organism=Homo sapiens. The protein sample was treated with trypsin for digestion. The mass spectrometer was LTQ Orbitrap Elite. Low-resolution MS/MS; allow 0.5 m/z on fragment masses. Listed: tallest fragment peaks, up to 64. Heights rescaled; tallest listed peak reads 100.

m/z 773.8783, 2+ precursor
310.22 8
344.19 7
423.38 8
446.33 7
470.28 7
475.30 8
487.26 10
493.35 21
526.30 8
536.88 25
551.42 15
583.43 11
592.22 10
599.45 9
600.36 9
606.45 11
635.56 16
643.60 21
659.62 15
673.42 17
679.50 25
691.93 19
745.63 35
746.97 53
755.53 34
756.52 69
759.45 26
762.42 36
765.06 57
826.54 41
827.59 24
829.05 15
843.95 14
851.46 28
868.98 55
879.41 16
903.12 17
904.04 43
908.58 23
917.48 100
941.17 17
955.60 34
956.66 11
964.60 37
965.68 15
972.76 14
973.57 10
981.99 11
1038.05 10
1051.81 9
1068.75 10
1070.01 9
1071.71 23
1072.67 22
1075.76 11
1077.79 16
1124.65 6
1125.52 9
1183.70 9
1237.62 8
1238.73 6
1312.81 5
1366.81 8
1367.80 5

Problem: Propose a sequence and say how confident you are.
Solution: AYEDLEFQQLER(+6.02) [confident, 99%]

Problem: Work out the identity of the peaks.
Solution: 310.22 is y2, 423.38 is y3, 551.42 is y4, 679.50 is y5, 826.54 is y6, 955.60 is y7, 1068.75 is y8, 1183.70 is y9, 1312.81 is y10, 592.22 is b5, 1124.65 is b9, 1237.62 is b10, 1366.81 is b11, 765.06 is p-H2O++, 827.59 is y6 isotope, 956.66 is y7 isotope, 1238.73 is b10 isotope, 1367.80 is b11 isotope

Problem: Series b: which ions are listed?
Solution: b5, b9, b10 and b11.

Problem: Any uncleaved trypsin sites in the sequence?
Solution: Missed sites: 0.

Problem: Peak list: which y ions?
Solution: y2, y3, y4, y5, y6, y7, y8, y9 and y10.